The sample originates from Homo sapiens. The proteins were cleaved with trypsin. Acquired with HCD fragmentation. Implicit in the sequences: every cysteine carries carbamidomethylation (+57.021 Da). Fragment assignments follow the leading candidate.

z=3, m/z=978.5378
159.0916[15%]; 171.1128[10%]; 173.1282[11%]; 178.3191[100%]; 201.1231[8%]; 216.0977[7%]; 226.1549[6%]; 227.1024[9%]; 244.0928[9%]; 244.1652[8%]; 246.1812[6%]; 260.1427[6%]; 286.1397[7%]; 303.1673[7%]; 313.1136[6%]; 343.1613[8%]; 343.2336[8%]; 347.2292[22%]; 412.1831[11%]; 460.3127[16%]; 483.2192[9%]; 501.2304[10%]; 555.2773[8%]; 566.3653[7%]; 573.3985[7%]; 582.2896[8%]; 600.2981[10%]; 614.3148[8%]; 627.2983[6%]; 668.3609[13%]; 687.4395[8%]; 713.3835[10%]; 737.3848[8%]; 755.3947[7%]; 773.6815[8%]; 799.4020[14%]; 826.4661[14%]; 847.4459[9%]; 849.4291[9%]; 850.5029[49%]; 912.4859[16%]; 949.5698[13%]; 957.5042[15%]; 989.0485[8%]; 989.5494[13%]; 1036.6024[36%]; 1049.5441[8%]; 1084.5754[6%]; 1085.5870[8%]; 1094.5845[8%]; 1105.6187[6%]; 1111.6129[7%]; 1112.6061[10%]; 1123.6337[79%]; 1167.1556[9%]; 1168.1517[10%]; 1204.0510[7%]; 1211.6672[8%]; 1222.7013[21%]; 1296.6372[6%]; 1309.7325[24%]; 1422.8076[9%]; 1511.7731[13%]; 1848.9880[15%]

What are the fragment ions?
* 246.1812 = y2
* 347.2292 = y3
* 460.3127 = y4
* 573.3985 = y5
* 687.4395 = y6
* 850.5029 = y7
* 949.5698 = y8
* 1036.6024 = y9
* 1123.6337 = y10
* 1222.7013 = y11
* 1309.7325 = y12
* 1422.8076 = y13
* 1848.9880 = y17
* 989.0485 = y18^2
* 171.1128 = b2
* 286.1397 = b3
* 501.2304 = b5
* 600.2981 = b6
* 713.3835 = b7
* 826.4661 = b8
* 957.5042 = b9
* 1511.7731 = b14
* 1105.6187 = y10-H2O
* 483.2192 = b5-H2O
* 582.2896 = b6-H2O
* 847.4459 = b16-H2O^2
* 173.1282 = LS-CO internal
* 201.1231 = LS internal
* 216.0977 = QS internal
* 226.1549 = KP internal
* 227.1024 = PE internal
* 244.0928 = DQ internal
* 260.1427 = MK internal
* 343.1613 = VDQ internal
* 627.2983 = PEAELS internal
* 989.5494 = y18^2+i

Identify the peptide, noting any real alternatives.
AVDQSVLLMKPEAELSVSSVYNLLTVK [99%]

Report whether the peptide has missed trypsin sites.
Count: 0.

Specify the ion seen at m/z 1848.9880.
m/z 1848.9880 represents y17, namely the last 17 residues (PEAELSVSSVYNLLTVK), charge 1+.